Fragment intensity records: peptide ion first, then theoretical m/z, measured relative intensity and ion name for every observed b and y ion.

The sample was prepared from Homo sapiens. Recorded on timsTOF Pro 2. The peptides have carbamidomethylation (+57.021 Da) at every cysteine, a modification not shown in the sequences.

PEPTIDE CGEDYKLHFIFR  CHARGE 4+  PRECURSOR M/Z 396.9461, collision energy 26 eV
322.187,20(y2)  360.203,50(y5++)  416.745,54(y6++)  435.271,36(y3)  462.129,46(b4)  480.793,35(y7++)  562.324,10(y8++)  582.340,100(y4)  719.399,26(y5)  832.483,25(y6)
866.371,24(b7)

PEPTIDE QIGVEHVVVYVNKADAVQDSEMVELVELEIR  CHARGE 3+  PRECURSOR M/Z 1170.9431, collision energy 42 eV
288.203,38(y2)  659.372,55(y5)  758.441,67(y6)  763.410,30(b7)  845.422,71(y14++)  871.525,38(y7)  911.497,16(b17++)  961.547,33(b9)  1000.567,33(y8)  1194.110,39(y21++)
1206.597,16(b22++)  1230.676,16(y10)  1256.131,35(b23++)  1275.641,32(y22++)  1320.652,38(b24++)  1359.719,14(y11)  1374.710,74(y24++)  1377.194,100(b25++)  1426.729,33(b26++)  1446.751,32(y12)
1492.774,38(y26++)  1635.340,32(y29++)

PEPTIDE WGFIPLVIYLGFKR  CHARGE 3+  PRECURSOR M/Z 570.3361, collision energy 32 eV
244.108,68(b2)  303.214,33(y2)  391.176,62(b3)  392.229,68(y6++)  448.771,43(y7++)  450.282,46(y3)  507.304,81(y4)  603.374,68(y10++)  620.388,33(y5)  714.397,32(b6)
783.451,64(y6)  896.535,100(y7)  995.604,22(y8)  1108.688,14(y9)  1205.740,29(y10)  1318.825,51(y11)

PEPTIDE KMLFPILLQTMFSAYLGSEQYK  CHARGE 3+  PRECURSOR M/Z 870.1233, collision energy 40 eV
310.176,100(y2)  373.227,42(b3)  438.235,51(y3)  478.804,76(b8++)  520.295,41(b4)  542.833,66(b9++)  567.277,32(y4)  593.357,64(b10++)  617.348,22(b5)  654.309,28(y5)
711.331,95(y6)  712.332,32(y12++)  730.432,30(b6)  824.415,35(y7)  826.885,59(y14++)  843.516,14(b7)  892.978,31(b15++)  956.600,30(b8)  987.478,54(y8)  996.511,28(y17++)
1058.515,46(y9)  1084.659,15(b9)  1145.547,55(y10)  1185.706,18(b10)  1231.629,62(b21++)  1292.616,15(y11)  1316.747,32(b11)  1423.656,14(y12)  1524.704,28(y13)

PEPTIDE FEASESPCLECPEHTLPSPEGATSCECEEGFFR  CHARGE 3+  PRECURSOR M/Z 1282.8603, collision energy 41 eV
322.187,91(y2)  348.155,53(b3)  564.230,100(b5)  711.277,22(y11++)  888.354,69(y15++)  1150.472,58(b10)  1269.039,22(y22++)  1349.054,22(y23++)  1598.659,27(y27++)

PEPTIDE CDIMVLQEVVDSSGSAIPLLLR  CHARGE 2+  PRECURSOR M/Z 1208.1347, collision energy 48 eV
288.203,7(y2)  389.149,27(b3)  401.287,13(y3)  514.371,10(y4)  520.189,12(b4)  611.424,100(y5)  619.258,25(b5)  724.508,12(y6)  732.342,17(b6)  795.545,7(y7)
860.400,3(b7)  882.577,7(y8)  939.599,6(y9)  989.443,6(b8)  1026.631,9(y10)  1088.511,7(b9)  1113.663,18(y11)  1187.580,11(b10)  1228.690,18(y12)  1302.607,3(b11)
1327.758,13(y13)  1389.639,3(b12)  1426.826,10(y14)  1555.869,4(y15)  1683.928,3(y16)  1691.761,3(b16)

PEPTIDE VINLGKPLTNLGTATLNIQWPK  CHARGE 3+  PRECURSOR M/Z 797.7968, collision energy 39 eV
213.160,62(b2)  244.166,43(y2)  327.203,87(b3)  430.245,43(y3)  440.287,32(b4)  625.403,100(b6)  785.430,16(y6)  898.515,37(y7)  936.588,14(b9)  999.562,30(y8)
1050.631,33(b10)  1070.599,34(y9)  1090.115,74(y20++)  1171.647,51(y10)  1228.668,14(y11)

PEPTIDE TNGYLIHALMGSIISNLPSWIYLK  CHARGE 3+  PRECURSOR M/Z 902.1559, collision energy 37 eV
273.119,34(b3)  423.260,44(y3)  436.183,12(b4)  453.758,13(y7++)  510.300,29(y8++)  536.344,95(y4)  549.267,26(b5)  586.300,65(b11++)  610.837,57(y10++)  629.816,55(b12++)
662.351,60(b6)  667.379,70(y11++)  686.358,67(b13++)  722.424,29(y5)  742.900,26(b14++)  767.437,15(y13++)  786.416,61(b15++)  799.410,35(b7)  843.438,100(b16++)  870.447,29(b8)
899.980,87(b17++)  906.508,98(y7)  948.506,43(b18++)  983.531,28(b9)  1019.592,38(y8)  1022.058,67(y18++)  1114.571,27(b10)  1133.635,90(y9)  1141.604,50(b21++)  1171.593,55(b11)
1216.674,24(y21++)  1220.667,87(y10)  1245.185,54(y22++)  1258.625,52(b12)  1333.751,28(y11)  1371.709,40(b13)  1484.793,62(b14)

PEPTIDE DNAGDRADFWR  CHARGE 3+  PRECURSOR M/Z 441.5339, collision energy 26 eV
361.198,20(y2)  425.720,100(y6++)  483.233,29(y7++)  508.267,8(y3)  511.744,38(y8++)  547.262,32(y9++)  623.294,11(y4)  694.331,18(y5)

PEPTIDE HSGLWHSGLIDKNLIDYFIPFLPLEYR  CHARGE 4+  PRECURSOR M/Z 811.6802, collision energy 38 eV
338.182,19(y2)  339.184,30(y5++)  359.675,45(b6++)  395.204,29(b4)  395.727,14(y6++)  467.225,8(y3)  517.787,52(y8++)  544.785,14(b10++)  574.329,43(y9++)  580.309,26(y4)
581.283,8(b5)  602.299,32(b11++)  677.362,70(y5)  718.342,7(b6)  723.368,49(b13++)  779.910,18(b14++)  790.446,46(y6)  805.374,7(b7)  843.451,37(y13++)  893.965,47(b16++)
937.514,7(y7)  975.480,49(b9)  975.497,16(b17++)  1034.567,100(y8)  1049.031,72(b18++)  1088.564,7(b10)  1105.573,7(b19++)  1147.651,27(y9)  1203.591,7(b11)  1331.686,7(b12)
1457.783,14(y11)  1671.897,7(b15)

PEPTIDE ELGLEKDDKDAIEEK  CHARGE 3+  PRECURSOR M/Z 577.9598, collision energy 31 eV
276.155,18(y2)  300.155,100(b3)  405.198,48(y3)  416.724,60(y7++)  450.719,58(b8++)  474.238,73(y8++)  518.282,49(y4)  531.751,32(y9++)  572.280,36(b10++)  589.319,57(y5)
595.799,41(y10++)  660.320,95(y11++)  704.346,41(y6)  716.862,11(y12++)  728.862,23(b13++)  745.373,16(y13++)  785.404,31(b7)  1062.495,11(y9)  1190.590,47(y10)  1319.633,40(y11)

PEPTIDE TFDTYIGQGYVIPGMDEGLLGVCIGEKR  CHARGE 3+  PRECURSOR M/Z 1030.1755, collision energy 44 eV
249.123,24(b2)  364.150,67(b3)  602.362,43(y5)  628.261,84(b5)  741.345,100(b6)  817.405,100(y15++)  983.447,20(b9)  1031.567,67(y9)  1053.540,41(y19++)  1082.050,25(y20++)
1146.080,51(y21++)  1174.590,92(y22++)  1312.664,43(y24++)  1420.702,73(y26++)  1445.742,92(y13)

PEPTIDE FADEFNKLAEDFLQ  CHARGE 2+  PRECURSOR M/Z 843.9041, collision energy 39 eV
260.160,65(y2)  334.140,56(b3)  963.515,100(y8)  965.473,98(b8)  1036.510,89(b9)  1077.557,16(y9)  1165.552,16(b10)  1224.626,55(y10)  1280.579,34(b11)  1427.648,18(b12)
1540.732,16(b13)